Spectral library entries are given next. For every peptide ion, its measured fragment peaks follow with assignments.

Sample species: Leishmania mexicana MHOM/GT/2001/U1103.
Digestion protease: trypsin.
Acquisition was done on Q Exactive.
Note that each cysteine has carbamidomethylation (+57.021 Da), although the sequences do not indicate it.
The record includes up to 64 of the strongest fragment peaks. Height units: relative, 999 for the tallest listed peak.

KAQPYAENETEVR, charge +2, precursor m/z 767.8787
129.103/586
136.076/167 "Y immonium"
175.119/227 "y(1)"
182.129/32 "b(2)-H2O"
195.113/192
200.104/27 "internal AQ"
200.139/60 "b(2)"
212.139/163
216.134/119
261.125/12 "internal PY"
274.188/140 "y(2)"
283.174/30
293.163/29
310.188/228 "b(3)-H2O"
311.167/48 "b(3)-NH3"
328.198/228 "b(3)"
504.281/53 "y(4)"
594.303/131
604.279/12 "y(10)^2"
659.308/160 "y(11)-H2O^2"
660.301/44
670.835/25
736.853/56
747.361/146 "y(6)"
876.412/83 "y(7)"
925.444/13
947.444/159 "y(8)"
1110.503/119 "y(9)"
1125.536/61
1190.513/12 "y(10)-NH3"
1207.555/999 "y(10)"
1318.579/14 "y(11)-NH3"
1335.598/13 "y(11)"
1406.653/145 "y(12)"
1407.637/72
ID confidence: confident